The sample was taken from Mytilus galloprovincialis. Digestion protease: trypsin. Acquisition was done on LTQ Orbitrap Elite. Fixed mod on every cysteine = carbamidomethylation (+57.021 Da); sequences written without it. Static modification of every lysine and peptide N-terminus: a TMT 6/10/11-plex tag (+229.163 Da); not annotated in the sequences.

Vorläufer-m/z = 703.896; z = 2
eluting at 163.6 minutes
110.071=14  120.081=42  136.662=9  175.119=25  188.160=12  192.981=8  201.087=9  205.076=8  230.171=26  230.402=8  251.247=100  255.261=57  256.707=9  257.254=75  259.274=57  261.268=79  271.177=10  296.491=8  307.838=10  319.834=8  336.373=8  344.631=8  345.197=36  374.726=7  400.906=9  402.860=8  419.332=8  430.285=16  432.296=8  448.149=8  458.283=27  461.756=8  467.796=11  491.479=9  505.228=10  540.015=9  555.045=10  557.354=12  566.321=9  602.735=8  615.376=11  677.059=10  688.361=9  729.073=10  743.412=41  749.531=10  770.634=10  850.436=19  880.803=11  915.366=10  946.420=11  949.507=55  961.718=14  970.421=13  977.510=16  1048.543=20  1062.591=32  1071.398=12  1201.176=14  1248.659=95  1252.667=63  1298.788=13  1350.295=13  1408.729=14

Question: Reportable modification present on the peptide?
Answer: No, none to report.

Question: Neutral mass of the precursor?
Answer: 1405.777 Da, found by subtracting 1.00728 from the m/z and multiplying the difference by 2.

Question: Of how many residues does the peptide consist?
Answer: The peptide is 11 residues long.

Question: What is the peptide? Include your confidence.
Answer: DIVGEFSAALR
Conf.: 0.99

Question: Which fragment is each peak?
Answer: {"y1": 175.119, "y8": 850.436, "y9": 949.507, "y10": 1062.591, "b1": 345.197, "b2": 458.283, "b3": 557.354, "b5": 743.412, "b7": 977.510, "b8": 1048.543, "y2-NH3": 271.177, "imm(F)": 120.081, "cleaved tag": 230.171}

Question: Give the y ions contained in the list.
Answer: y1, y8, y9 and y10.

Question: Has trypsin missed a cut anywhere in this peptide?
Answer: No missed sites.

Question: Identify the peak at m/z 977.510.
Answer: Ion b7 is the peak at m/z 977.510: the first 7 residues (DIVGEFS), charge 1+.

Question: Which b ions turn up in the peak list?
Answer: b1, b2, b3, b5, b7 and b8.